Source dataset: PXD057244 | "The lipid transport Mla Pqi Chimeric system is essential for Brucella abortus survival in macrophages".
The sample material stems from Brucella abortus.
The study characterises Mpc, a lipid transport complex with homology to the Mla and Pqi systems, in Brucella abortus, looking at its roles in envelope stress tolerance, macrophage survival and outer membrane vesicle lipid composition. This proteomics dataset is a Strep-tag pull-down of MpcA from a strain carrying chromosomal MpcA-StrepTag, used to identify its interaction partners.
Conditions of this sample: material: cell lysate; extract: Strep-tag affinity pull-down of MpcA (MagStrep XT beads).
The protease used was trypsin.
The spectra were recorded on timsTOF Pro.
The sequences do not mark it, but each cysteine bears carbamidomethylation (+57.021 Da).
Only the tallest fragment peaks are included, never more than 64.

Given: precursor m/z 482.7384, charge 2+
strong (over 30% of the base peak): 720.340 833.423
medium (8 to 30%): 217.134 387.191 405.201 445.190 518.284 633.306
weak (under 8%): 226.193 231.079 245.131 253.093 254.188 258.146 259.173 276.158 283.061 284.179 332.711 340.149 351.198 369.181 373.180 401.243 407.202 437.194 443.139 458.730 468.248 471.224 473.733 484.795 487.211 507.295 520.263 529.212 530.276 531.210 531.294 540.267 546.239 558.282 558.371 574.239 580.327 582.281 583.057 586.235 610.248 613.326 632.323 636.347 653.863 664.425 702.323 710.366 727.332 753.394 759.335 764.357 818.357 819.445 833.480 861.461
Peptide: MLSDIEEK
Estimated confidence: 0.99
Next best: none close
Error: +4.1 ppm; Backbone bonds with an ion: 7 of 7; From protein: Carboxynorspermidine/carboxyspermidine decarboxylase (nspC, Q57F25)
Fragment ions: {"217.13": "a2", "245.13": "b2", "258.15": "y2-H2O", "276.16": "y2", "387.19": "y3-H2O", "405.20": "y3", "445.19": "int(SDIE)", "473.73": "parent-H2O 2+", "518.28": "y4", "633.31": "y5", "702.32": "y6-H2O", "720.34": "y6", "818.36": "b7", "833.42": "y7"}